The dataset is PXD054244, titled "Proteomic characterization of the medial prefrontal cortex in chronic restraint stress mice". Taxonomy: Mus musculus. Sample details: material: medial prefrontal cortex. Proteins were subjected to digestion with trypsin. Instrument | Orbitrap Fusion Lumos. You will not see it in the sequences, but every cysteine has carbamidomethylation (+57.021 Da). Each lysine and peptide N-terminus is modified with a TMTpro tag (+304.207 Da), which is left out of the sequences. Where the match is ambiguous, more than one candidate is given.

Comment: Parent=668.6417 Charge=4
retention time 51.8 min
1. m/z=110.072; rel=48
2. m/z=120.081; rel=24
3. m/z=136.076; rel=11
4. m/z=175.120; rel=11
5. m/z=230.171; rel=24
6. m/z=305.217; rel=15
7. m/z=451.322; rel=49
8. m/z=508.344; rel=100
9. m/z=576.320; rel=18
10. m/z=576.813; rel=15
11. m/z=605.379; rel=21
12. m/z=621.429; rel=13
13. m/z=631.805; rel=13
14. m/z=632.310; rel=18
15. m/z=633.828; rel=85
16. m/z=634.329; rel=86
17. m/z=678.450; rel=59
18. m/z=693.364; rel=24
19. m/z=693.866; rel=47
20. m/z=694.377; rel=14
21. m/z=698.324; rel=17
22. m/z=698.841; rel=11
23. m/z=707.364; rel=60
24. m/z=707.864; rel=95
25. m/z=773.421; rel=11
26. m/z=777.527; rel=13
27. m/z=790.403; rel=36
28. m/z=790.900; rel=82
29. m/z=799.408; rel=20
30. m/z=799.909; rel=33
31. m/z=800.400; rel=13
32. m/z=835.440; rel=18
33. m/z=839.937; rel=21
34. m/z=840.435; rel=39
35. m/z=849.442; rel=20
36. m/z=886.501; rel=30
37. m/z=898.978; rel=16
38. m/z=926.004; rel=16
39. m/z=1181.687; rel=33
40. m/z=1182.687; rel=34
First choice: TFYGLHQDFPSVVVVGLGK [good, 90%]
Mods: only the fixed ones | Molecular formula: C114[13C]14H197N25[15N]4O32 | Monoisotopic mass: 2670.5031 Da | Precursor error: +13.0 ppm | Explained intensity: 72% | Source protein: Cytosol aminopeptidase (Lap3, Q9CPY7) | Species: Mus musculus | Precursor neutral mass: 2670.538 Da | Stretches of unproven order: T1-G4, H6-Q7, P10-S11
Assignments: {"y1": 451.322, "y2": 508.344, "y3": 621.429, "y4": 678.450, "y5": 777.527, "b4": 773.421, "b5": 886.501, "b7 2+": 576.320, "b8 2+": 633.828, "b9 2+": 707.364, "b11 2+": 799.408, "b11-H2O 2+": 790.403, "b11-NH3 2+": 790.900, "b12-H2O 2+": 839.937, "b12-NH3 2+": 840.435, "imm(H)": 110.072, "imm(F)": 120.081, "imm(Y)": 136.076, "cleaved tag": 305.217, "b8 2+ isotope": 634.329, "b9 2+ isotope": 707.864, "b11 2+ isotope": 799.909}